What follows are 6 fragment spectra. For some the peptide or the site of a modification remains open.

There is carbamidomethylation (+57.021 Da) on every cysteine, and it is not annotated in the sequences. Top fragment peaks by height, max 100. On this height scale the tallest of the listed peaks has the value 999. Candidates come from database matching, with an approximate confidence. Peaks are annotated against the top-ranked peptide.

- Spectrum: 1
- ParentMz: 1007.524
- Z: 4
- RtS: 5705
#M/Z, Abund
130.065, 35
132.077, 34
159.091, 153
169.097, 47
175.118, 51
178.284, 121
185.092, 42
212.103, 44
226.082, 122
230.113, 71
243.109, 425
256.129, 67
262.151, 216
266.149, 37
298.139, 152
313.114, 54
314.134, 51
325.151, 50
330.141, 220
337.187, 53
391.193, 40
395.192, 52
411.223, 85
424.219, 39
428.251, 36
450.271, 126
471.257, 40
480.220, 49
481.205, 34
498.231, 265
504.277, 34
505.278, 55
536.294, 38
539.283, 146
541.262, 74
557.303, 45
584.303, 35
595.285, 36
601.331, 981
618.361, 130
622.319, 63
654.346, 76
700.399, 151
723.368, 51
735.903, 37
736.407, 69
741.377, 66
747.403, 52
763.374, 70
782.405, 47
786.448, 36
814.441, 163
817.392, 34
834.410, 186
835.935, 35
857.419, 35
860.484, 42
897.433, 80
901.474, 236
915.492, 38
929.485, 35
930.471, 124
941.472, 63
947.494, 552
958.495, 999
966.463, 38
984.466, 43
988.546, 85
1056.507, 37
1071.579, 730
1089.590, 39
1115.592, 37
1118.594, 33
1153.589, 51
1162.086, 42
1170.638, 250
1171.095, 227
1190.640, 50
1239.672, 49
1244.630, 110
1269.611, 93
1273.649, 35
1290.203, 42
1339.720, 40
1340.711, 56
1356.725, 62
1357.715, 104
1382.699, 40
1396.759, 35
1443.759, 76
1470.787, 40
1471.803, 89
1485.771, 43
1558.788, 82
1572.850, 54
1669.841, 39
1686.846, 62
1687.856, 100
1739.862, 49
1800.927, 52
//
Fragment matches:
175.118: y1 +R
262.151: y2 +S
391.193: y3 +E
504.277: y4 +L
601.331: y5 +P
700.399: y6 +V
814.441: y7 +N
901.474: y8 +S
958.495: y9 +G
1071.579: y10 +L
536.294: y10++
1170.638: y11 +V
1356.725: y12 +W
1443.759: y13 +S
1558.788: y14 +D
1686.846: y15 +Q
1800.927: y34++
243.109: b2 +NQ
330.141: b3 +S
498.231: b5 +PA
595.285: b6 +P
763.374: b8 +PA
834.410: b9 +A
947.494: b10 +L
1115.592: b12 +PA
1244.630: b13 +E
1357.715: b14 +L
1485.771: b15 +Q
1687.856: b17 +TT
584.303: y5-NH3
941.472: y9-NH3
1162.086: y21-NH3++
226.082: b2-NH3
313.114: b3-NH3
480.220: b5-H2O
481.205: b5-NH3
929.485: b10-H2O
930.471: b10-NH3
1669.841: b17-H2O
169.097: internal-PA
185.092: internal-SP
212.103: internal-QT-H2O
230.113: internal-QT
256.129: internal-SPA
266.149: internal-PAP
298.139: internal-PAE
314.134: internal-PES
337.187: internal-APPA
411.223: internal-LPAE
428.251: internal-SVQL
450.271: internal-PPAAL
505.278: internal-PAPPAA
539.283: internal-PAELQ
541.262: internal-PESVQ
654.346: internal-PESVQL
159.091: immonium W
Interpretation: NQSPAPPAALPAELQTTPESVQLQDSWVLGSNVPLESR (confidence 0.90)
Formula: C176H280N48O60
Calculated monoisotopic mass: 4026.0334 Da
Cleavages seen: 28 of 37
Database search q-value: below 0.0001
Protein: Teneurin-3 (TENM3, Q9P273)
Precursor neutral mass: 4026.067 Da

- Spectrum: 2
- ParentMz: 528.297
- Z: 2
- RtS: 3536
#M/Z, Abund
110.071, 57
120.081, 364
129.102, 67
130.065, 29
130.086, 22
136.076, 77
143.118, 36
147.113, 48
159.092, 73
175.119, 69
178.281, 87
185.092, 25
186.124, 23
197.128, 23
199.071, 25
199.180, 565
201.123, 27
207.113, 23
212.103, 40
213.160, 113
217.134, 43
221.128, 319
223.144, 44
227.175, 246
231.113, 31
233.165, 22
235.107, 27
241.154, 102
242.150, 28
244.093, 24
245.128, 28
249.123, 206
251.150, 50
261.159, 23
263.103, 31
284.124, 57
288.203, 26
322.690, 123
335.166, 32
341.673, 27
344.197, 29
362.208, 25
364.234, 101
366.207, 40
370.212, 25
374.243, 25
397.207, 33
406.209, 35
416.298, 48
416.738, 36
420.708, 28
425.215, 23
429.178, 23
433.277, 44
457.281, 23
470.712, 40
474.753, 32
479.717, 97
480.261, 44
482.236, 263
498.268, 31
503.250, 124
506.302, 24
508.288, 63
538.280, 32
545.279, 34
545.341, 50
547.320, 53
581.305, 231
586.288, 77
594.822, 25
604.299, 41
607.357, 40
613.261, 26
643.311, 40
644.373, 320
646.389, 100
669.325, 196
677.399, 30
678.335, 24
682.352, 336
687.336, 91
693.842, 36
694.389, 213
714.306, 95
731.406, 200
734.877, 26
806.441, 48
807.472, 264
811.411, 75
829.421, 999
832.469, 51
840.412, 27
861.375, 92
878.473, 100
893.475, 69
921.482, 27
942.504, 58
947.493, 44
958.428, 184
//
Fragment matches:
175.119: y1 +R
425.215: y3 +YS
482.236: y4 +G
581.305: y5 +V
682.352: y6 +T
829.421: y7 +F
942.504: y8 +I
227.175: b2 +LI
374.243: b3 +F
245.128: y2-NH3
811.411: y7-H2O
406.209: y7-H2O++
457.281: b4-H2O
199.180: a2
344.197: internal-IFT-H2O
362.208: internal-IFT
120.081: immonium F
136.076: immonium Y
Interpretation: LIFTVGYSR (confidence 0.99)
Formula: C50H78N12O13
Calculated monoisotopic mass: 1054.5811 Da
Cleavages seen: 7 of 8
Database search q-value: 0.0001
Protein: E3 ubiquitin-protein ligase DTX3L (DTX3L, Q8TDB6)
Precursor neutral mass: 1054.579 Da

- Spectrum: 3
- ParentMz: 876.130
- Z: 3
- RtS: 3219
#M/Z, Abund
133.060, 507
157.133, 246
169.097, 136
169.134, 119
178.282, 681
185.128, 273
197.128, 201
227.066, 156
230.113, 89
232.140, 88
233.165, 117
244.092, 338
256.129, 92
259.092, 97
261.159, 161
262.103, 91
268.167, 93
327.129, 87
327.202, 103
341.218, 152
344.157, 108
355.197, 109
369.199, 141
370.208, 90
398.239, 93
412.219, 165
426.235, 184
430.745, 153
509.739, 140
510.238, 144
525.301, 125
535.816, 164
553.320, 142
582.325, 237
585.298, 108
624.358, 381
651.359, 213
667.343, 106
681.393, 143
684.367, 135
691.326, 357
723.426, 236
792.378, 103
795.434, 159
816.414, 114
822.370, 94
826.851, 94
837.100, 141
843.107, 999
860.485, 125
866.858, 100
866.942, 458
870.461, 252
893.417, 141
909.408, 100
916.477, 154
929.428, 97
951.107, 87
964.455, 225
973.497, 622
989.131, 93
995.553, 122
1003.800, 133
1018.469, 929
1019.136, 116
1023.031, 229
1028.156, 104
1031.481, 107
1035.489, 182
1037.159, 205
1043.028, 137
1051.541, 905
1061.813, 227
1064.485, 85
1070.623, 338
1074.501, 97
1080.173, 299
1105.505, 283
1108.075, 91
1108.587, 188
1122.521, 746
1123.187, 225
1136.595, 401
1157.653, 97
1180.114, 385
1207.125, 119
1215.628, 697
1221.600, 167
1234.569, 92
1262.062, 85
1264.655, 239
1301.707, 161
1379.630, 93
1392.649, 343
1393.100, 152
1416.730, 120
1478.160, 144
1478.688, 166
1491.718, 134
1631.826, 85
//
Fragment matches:
232.140: y2 +GR
369.199: y3 +H
553.320: y5 +AL
624.358: y6 +A
723.426: y7 +V
860.485: y8 +H
430.745: y8++
1070.623: y10 +PL
535.816: y10++
1157.653: y11 +S
1301.707: y13 +GS
651.359: y13++
1416.730: y14 +D
1631.826: y16 +SQ
816.414: y16++
866.942: y17++ +T
916.477: y18++ +V
973.497: y19++ +N
1023.031: y20++ +V
1051.541: y21++ +G
1108.075: y22++ +L
1136.595: y23++ +G
1180.114: y24++ +S
1215.628: y25++ +A
843.107: y26+++ +P
197.128: b2 +VP
268.167: b3 +A
355.197: b4 +S
412.219: b5 +G
525.301: b6 +L
582.325: b7 +G
681.393: b8 +V
795.434: b9 +N
995.553: b11 +VT
1043.028: y21-NH3++
1207.125: y25-NH3++
169.134: a2
327.202: a4
870.461: p-NH3+++
157.133: internal-AL-CO
169.097: internal-PA
185.128: internal-AL
244.092: internal-QD
256.129: internal-PAS
370.208: internal-GVNV
426.235: internal-PASGL
Interpretation: VPASGLGVNVTSQDGSSPLHVAALHGR (confidence 0.99)
Formula: C112H184N36O37
Calculated monoisotopic mass: 2625.3623 Da
Cleavages seen: 21 of 26
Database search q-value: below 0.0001
Protein: Ankyrin repeat domain-containing protein 27 (ANKRD27, Q96NW4)
Precursor neutral mass: 2625.368 Da

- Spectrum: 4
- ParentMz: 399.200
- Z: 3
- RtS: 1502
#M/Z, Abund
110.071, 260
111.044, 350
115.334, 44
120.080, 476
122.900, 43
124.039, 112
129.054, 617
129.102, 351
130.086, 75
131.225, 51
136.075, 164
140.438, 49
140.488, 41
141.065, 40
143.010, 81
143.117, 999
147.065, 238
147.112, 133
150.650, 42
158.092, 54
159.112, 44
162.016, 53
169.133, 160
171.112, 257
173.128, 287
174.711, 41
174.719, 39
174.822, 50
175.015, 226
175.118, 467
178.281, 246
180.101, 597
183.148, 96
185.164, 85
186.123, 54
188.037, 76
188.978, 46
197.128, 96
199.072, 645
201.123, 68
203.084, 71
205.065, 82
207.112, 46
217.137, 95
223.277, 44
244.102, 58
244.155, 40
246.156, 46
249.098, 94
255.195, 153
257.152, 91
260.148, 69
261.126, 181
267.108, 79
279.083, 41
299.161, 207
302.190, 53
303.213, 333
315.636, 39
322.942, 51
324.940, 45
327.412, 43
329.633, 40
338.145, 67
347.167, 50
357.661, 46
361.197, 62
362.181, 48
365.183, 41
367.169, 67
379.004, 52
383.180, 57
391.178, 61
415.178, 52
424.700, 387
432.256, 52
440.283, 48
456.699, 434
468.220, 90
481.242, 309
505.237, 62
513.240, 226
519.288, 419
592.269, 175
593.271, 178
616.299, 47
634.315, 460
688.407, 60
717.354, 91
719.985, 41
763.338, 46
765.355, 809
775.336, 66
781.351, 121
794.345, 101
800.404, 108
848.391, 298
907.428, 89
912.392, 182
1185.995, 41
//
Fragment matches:
175.118: y1 +R
303.213: y2 +K
432.256: y3 +E
519.288: y4 +S
260.148: y4++
634.315: y5 +D
781.351: y6 +M[Oxidation]
391.178: y6++
912.392: y7 +M
456.699: y7++
513.240: y8++ +L
171.112: b2 +AV
158.092: y1-NH3
616.299: y5-H2O
717.354: y6-CH4SO
763.338: y6-H2O
848.391: y7-CH4SO
424.700: y7-CH4SO++
481.242: y8-CH4SO++
143.117: a2
Interpretation: AVLMM[Oxidation]DSEKR (confidence 0.65); alternatively AVLM[Oxidation]MDSEKR (confidence 0.35)
Protein: E3 ubiquitin-protein ligase NEDD4 (NEDD4, P46934)
Precursor neutral mass: 1194.578 Da

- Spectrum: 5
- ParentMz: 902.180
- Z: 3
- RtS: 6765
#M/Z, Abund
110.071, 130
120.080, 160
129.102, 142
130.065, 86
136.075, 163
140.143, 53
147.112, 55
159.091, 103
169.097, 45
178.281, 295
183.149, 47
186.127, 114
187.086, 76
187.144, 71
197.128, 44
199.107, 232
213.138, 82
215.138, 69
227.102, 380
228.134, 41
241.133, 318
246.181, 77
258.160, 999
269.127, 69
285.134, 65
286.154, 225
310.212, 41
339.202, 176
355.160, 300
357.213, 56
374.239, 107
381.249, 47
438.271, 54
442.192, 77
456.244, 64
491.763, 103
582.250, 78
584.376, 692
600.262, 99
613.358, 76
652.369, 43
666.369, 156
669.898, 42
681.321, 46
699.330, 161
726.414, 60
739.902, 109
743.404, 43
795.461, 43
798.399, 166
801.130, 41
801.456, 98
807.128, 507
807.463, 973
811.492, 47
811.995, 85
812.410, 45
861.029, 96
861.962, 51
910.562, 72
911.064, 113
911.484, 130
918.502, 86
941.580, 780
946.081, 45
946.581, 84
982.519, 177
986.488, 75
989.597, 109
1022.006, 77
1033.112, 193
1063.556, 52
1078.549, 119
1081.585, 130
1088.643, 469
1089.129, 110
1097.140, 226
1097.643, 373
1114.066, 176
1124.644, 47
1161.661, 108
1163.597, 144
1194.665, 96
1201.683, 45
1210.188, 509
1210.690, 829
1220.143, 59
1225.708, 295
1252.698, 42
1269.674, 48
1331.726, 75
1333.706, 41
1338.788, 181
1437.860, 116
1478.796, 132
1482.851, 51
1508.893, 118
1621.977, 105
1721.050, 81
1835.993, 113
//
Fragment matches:
147.112: y1 +K
246.181: y2 +V
374.239: y3 +Q
584.376: y5 +PI
941.580: y8 +PFI
1088.643: y9 +F
1225.708: y10 +H
613.358: y10++
1338.788: y11 +L
669.898: y11++
1437.860: y12 +V
1508.893: y13 +A
1621.977: y14 +L
811.492: y14++
1721.050: y15 +V
861.029: y15++
910.562: y16++ +V
946.081: y17++ +A
989.597: y18++ +S
1033.112: y19++ +S
1097.140: y20++ +Q
1161.661: y21++ +E
1210.188: y22++ +P
807.128: y22+++
286.154: b2 +WV
129.102: y1-H2O
357.213: y3-NH3
1201.683: y22-NH3++
258.160: a2
197.128: internal-VP
199.107: internal-PE-CO
227.102: internal-PE
228.134: internal-QV
285.134: internal-HF
339.202: internal-PIQ
355.160: internal-PEQ
438.271: internal-PIQV
442.192: internal-PEQS
600.262: internal-PEQSSA
110.071: immonium H
120.080: immonium F
159.091: immonium W
807.463: y22+++ M+1
811.995: y14++ M+1
911.064: y16++ M+1
946.581: y17++ M+1
1097.643: y20++ M+1
1210.690: y22++ M+1
Interpretation: WVPEQSSAVVLAVLHFPFIPIQVK (confidence 0.99)
Formula: C132H202N30O31
Calculated monoisotopic mass: 2703.5152 Da
Cleavages seen: 19 of 23
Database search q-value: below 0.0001
Protein: Phosphatidylinositol N-acetylglucosaminyltransferase subunit Q (PIGQ, Q9BRB3)
Precursor neutral mass: 2703.518 Da

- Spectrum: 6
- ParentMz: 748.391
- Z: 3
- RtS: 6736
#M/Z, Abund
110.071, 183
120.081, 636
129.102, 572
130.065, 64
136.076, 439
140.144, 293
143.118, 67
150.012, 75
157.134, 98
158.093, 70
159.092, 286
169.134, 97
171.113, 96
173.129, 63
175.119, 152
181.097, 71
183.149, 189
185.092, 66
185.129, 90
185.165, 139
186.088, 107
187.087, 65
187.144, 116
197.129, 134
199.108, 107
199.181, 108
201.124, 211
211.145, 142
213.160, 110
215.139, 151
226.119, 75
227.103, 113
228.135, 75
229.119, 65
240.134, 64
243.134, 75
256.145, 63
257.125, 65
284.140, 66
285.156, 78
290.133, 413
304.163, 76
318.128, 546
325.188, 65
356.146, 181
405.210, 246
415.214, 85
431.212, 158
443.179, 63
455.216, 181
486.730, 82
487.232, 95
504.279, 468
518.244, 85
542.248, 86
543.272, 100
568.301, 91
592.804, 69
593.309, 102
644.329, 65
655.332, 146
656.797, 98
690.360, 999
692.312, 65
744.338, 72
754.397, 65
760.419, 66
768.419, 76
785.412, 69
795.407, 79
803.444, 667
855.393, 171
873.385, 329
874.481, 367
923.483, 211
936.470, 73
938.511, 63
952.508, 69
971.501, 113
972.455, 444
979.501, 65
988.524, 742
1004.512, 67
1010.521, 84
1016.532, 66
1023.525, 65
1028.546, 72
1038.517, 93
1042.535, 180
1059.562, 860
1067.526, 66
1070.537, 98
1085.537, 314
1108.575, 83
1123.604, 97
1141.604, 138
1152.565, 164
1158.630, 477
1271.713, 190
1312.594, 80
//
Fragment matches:
175.119: y1 +R
304.163: y2 +E
405.210: y3 +T
504.279: y4 +V
690.360: y5 +W
803.444: y6 +L
874.481: y7 +A
988.524: y8 +N
1059.562: y9 +A
1158.630: y10 +V
1271.713: y11 +L
318.128: b2 +MW
431.212: b3 +L
518.244: b4 +S
744.338: b6 +PE
873.385: b7 +E
972.455: b8 +V
1085.537: b9 +L
158.093: y1-NH3
971.501: y8-NH3
1042.535: y9-NH3
1141.604: y10-NH3
1067.526: b9-H2O
290.133: a2
143.118: internal-VA-CO
157.134: internal-AL-CO
171.113: internal-VA
173.129: internal-LS-CO
185.092: internal-SP
185.129: internal-AL
185.165: internal-VL-CO
186.088: internal-AN
199.108: internal-PE-CO
201.124: internal-LS
213.160: internal-VL
227.103: internal-PE
229.119: internal-EV
257.125: internal-ANA
285.156: internal-VAN
356.146: internal-PEE
443.179: internal-SPEE
455.216: internal-PEEV
568.301: internal-PEEVL
159.092: immonium W
Interpretation: MWLSPEEVLVANALWVTER (confidence 0.99)
Formula: C103H159N25O29S
Calculated monoisotopic mass: 2242.1456 Da
Cleavages seen: 16 of 18
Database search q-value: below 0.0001
Protein: TBC1 domain family member 9B (TBC1D9B, Q66K14)
Precursor neutral mass: 2242.151 Da

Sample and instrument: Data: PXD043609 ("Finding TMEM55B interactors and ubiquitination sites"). The sample under study is from Homo sapiens. The study asks how the lysosomal protein TMEM55B coordinates cellular responses to oxidative stress. GFP-tagged TMEM55B (wild type or the PPXY-motif mutant P66A) was immunoprecipitated from U2OS cells treated with or without sodium arsenite, and the interactors and ubiquitination sites of TMEM55B were identified by mass spectrometry. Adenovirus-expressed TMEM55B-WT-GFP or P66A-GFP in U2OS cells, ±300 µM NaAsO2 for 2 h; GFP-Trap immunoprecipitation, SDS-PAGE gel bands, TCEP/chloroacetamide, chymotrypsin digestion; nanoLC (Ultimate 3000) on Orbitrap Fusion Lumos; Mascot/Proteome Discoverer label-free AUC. Sample details: strain: U2OS; material: cells; genotype: overexpression of TMEM55B-GFP; extract: GFP immunoprecipitation, gel bands. Instrument = Orbitrap Fusion Lumos; fragmentation = HCD.